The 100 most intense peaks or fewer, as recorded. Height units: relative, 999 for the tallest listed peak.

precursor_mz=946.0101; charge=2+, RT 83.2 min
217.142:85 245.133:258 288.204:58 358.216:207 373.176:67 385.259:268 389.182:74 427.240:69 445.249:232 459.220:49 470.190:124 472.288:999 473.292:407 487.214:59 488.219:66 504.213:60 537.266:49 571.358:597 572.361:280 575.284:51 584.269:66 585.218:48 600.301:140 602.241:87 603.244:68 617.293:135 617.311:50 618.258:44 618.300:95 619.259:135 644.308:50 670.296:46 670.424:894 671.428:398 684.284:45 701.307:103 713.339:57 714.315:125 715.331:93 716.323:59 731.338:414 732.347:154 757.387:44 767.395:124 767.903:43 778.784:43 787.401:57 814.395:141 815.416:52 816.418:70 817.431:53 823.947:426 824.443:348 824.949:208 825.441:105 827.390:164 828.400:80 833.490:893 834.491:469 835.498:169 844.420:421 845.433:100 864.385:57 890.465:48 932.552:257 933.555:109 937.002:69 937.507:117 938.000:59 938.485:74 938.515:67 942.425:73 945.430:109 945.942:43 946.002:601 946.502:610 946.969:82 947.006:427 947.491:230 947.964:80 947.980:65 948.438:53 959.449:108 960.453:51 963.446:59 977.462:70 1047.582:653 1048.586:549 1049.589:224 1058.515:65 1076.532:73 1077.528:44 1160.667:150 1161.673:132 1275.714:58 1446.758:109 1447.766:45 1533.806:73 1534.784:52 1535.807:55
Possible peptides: {"LMISGDNIDVYVVSPIR": "99%"}
Modifications: none | Elemental formula: C84H139N21O26S | Matched intensity: 79% | Measured neutral mass: 1890.006 Da | Residues whose order the peaks leave open: L1-M2, G5-D6, I16-R17
Labelled peaks: y2 (288.204) | y3 (385.259) | y4 (472.288) | y5 (571.358) | y6 (670.424) | y7 (833.490) | y8 (932.552) | y9 (1047.582) | y10 (1160.667) | y13 (1446.758) | y14 (1533.806) | y14 2+ (767.395) | y15 2+ (823.947) | b2 (245.133) | b3 (358.216) | b4 (445.249) | b6 (617.293) | b7 (731.338) | b8 (844.420) | b9 (959.449) | b10 (1058.515) | y15-NH3 2+ (815.416) | b4-H2O (427.240) | b7-H2O (713.339) | b7-NH3 (714.315) | b8-NH3 (827.390) | b9-NH3 (942.425) | precursor-H2O 2+ (937.002) | precursor-NH3 2+ (937.507) | precursor 2+ (946.002) | internal-MISG (389.182) | y4 iso1 (473.292) | y5 iso1 (572.361) | b6 iso1 (618.300) | y6 iso1 (671.428) | b7 iso1 (732.347) | y14 2+ iso1 (767.903) | y15 2+ iso1 (824.443) | y15 2+ iso2 (824.949) | b8-NH3 iso1 (828.400) | y7 iso1 (834.491) | y7 iso2 (835.498) | y8 iso1 (933.555) | precursor 2+ iso1 (946.502) | precursor 2+ iso2 (947.006) | b9 iso1 (960.453) | y9 iso1 (1048.586) | y9 iso2 (1049.589) | y10 iso1 (1161.673) | y13 iso1 (1447.766)

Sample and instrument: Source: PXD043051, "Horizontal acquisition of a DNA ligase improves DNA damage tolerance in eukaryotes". Species sampled: Adineta vaga. Conditions of this sample: material: whole animal soluble protein extract. The peptides result from digestion with trypsin. Instrument: timsTOF Pro.